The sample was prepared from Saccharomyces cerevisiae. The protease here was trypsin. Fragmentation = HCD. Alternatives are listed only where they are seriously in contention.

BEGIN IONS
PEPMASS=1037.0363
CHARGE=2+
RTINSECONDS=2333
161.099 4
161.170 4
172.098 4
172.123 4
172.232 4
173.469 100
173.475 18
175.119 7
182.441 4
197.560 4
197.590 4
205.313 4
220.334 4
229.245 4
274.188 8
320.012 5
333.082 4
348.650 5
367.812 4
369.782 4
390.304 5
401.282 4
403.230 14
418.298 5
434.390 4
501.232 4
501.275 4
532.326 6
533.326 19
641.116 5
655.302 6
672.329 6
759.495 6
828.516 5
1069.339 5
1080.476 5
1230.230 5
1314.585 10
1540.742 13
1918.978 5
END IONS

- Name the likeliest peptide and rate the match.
  1. [iTRAQ8plex]-LDLISFFTC[Carbamidomethyl]GPDEVR (99%)

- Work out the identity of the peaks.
  y1 (175.119) | y2 (274.188) | y3 (403.230) | y6 (672.329) | y9 (1080.476) | y11 (1314.585) | y13 (1540.742) | b1 (418.298) | b2 (533.326) | b4 (759.495) | y4-NH3 (501.232) | y6-NH3 (655.302) | b5-H2O (828.516) | a1 (390.304)

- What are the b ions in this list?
  b1, b2 and b4.

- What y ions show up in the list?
  y1, y2, y3, y6, y9, y11 and y13.

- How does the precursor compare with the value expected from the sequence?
  The m/z calculates to 1037.0350, so the error is +1.2 ppm.